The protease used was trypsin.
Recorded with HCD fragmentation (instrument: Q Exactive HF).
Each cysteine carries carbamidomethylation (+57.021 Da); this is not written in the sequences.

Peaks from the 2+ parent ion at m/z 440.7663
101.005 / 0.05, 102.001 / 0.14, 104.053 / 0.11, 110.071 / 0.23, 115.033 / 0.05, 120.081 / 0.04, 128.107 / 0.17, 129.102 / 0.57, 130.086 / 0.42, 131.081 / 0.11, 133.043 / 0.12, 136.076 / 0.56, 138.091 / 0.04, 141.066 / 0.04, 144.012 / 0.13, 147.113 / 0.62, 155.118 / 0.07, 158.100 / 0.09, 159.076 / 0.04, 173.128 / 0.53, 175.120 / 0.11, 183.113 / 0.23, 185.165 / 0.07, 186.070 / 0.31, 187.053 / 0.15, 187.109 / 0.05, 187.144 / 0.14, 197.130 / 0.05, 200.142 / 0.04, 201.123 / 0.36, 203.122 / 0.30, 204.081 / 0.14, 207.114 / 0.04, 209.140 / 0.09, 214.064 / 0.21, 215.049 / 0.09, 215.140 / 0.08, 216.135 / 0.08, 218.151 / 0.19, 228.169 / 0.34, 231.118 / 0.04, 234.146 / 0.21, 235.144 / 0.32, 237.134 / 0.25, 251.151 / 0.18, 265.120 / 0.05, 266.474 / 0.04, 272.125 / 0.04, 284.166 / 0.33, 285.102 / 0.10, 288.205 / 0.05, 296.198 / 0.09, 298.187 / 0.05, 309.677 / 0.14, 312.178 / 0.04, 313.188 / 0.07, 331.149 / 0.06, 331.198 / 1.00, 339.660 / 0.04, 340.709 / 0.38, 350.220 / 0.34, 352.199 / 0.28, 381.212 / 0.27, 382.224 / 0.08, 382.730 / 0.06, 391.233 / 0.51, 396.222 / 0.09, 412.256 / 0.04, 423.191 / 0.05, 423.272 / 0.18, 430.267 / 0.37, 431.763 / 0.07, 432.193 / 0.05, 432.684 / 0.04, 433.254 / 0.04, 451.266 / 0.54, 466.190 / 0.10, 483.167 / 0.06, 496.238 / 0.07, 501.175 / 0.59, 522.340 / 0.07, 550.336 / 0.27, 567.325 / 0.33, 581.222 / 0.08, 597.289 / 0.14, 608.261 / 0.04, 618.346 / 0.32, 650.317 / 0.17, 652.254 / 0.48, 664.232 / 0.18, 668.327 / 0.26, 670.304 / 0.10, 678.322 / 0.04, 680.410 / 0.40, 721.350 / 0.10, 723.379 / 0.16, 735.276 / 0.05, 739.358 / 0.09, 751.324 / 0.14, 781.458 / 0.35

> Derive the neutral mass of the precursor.
879.518 Da = 2 × (m/z − 1.00728).

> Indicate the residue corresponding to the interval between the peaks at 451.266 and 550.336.
That is a gap of 99.070, so it matches valine (V) (residue mass 99.068).

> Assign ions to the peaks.
147.113 = y1 +K | 234.146 = y2 +S | 331.198 = y3 +P | 430.267 = y4 +V | 567.325 = y5 +H | 284.166 = y5²⁺ | 680.410 = y6 +L | 340.709 = y6²⁺ | 781.458 = y7 +T | 391.233 = y7²⁺ | 201.123 = b2 +VT | 451.266 = b4 +LH | 550.336 = b5 +V | 129.102 = y1-H2O | 130.086 = y1-NH3 | 216.135 = y2-H2O | 313.188 = y3-H2O | 412.256 = y4-H2O | 382.224 = y7-H2O²⁺ | 183.113 = b2-H2O | 296.198 = b3-H2O | 433.254 = b4-H2O | 173.128 = a2 | 423.272 = a4 | 522.340 = a5 | 431.763 = precursor-H2O²⁺ | 187.144 = int TL-CO | 197.130 = int VP | 209.140 = int HV-CO | 215.140 = int TL | 237.134 = int HV | 251.151 = int LH | 350.220 = int LHV | 352.199 = int TLH | 110.071 = immonium H

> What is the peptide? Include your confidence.
VTLHVPSK (very high, 99%)

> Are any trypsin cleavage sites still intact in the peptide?
Missed sites: 0.

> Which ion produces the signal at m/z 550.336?
The signal at m/z 550.336 corresponds to b5, namely the first 5 residues (VTLHV), charge 1+.

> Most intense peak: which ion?
m/z 331.198 = y3; the last 3 residues (PSK), charge 1+.

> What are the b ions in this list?
b2, b4 and b5.